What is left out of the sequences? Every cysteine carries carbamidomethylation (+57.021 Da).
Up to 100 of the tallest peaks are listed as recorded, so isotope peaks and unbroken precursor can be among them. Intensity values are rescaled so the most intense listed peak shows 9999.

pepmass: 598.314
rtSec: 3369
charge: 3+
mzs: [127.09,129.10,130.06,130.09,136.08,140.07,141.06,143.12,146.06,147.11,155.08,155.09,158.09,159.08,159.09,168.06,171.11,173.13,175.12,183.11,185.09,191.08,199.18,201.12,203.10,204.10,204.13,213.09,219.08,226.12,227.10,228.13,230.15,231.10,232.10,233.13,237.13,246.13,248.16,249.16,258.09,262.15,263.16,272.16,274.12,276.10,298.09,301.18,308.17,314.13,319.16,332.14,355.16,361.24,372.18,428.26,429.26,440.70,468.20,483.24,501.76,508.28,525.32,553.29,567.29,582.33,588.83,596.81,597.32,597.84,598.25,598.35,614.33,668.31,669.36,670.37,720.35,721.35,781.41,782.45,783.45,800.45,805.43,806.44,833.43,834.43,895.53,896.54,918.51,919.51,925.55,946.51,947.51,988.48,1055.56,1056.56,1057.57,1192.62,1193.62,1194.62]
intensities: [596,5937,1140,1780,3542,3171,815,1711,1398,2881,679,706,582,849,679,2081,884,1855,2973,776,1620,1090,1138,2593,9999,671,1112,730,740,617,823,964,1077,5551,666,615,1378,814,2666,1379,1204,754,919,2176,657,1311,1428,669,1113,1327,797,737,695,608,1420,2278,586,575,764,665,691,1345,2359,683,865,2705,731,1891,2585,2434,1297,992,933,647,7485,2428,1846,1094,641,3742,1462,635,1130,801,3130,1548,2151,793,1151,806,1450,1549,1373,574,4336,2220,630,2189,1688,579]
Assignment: TETVAVHCLLSGPPGVR
Est. probability: 0.99
Alternatives: none
Modified residues: only the fixed ones
Calculated mass: 1791.9302 Da
Intensity explained: 42%
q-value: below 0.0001
Observed mass: 1791.920 Da
Fragment annotation: 158.09 y1-NH3+ | 175.12 y1+ | 203.10 a2+ | 204.10 a2+ isotope | 213.09 b2-H2O+ | 231.10 b2+ | 232.10 b2+ isotope | 263.16 y5++ | 272.16 int(TVA) | 308.17 int(AVH) | 314.13 b3-H2O+ | 332.14 b3+ | 428.26 y4+ | 429.26 y4+ isotope | 440.70 b8-H2O++ | 468.20 int(AVHC) | 508.28 y5-NH3+ | 525.32 y5+ | 582.33 y6+ | 669.36 y7+ | 670.37 y7+ isotope | 782.45 y8+ | 783.45 y8+ isotope | 895.53 y9+ | 896.54 y9+ isotope | 1055.56 y10+ | 1056.56 y10+ isotope | 1057.57 y10+ 2nd isotope | 1192.62 y11+ | 1193.62 y11+ isotope | 1194.62 y11+ 2nd isotope
Likely also present: TREWFLLTK/2 at m/z 597.33, with 147.11 y1+ | 248.16 y2+ | 361.24 y3+ | 720.35 b5+ | 833.43 b6+ | 946.51 b7+

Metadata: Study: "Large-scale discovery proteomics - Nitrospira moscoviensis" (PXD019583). Sample organism: Nitrospira moscoviensis. Conditions of this sample: run type: fraction series; strain: M-1; genome: NZ_CP011801.1; material: cells; medium: NOB mineral salts medium with nitrite; setting: membrane bioreactor, steady state; extract: soluble protein fraction, high pH reversed-phase fractionated; fraction: high pH fraction 6. Digestion: trypsin. Spectra were acquired on Q Exactive.